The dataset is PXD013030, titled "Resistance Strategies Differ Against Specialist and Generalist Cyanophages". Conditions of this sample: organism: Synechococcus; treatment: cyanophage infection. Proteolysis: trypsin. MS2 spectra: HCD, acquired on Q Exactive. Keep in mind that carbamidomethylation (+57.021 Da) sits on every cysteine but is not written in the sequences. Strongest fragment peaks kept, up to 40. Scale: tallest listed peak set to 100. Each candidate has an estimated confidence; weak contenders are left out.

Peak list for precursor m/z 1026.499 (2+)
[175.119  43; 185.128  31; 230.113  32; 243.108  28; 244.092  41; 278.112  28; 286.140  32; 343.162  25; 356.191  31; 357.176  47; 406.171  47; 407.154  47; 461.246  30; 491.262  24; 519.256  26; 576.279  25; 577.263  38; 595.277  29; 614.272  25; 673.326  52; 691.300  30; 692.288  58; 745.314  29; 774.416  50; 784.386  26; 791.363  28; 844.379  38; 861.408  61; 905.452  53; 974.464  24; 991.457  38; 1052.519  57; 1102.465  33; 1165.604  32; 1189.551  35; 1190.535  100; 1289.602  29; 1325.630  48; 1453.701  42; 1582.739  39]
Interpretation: IDAGLEQCLFMGNLDSLR
ID confidence: confident
Other candidates: none
Backbone bonds with an ion: 9 of 17; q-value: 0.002; Neutral mass: 2050.983 Da; Stretches of unproven order: I1-G4, G12-L17
Peaks accounted for:
| m/z | ion |
|---|---|
| 175.119 | y1 |
| 774.416 | y7 |
| 905.452 | y8 |
| 1052.519 | y9 |
| 1165.604 | y10 |
| 1325.630 | y11 |
| 1453.701 | y12 |
| 1582.739 | y13 |
| 357.176 | b4 |
| 244.092 | internal-DAG |
| 343.162 | internal-NLD |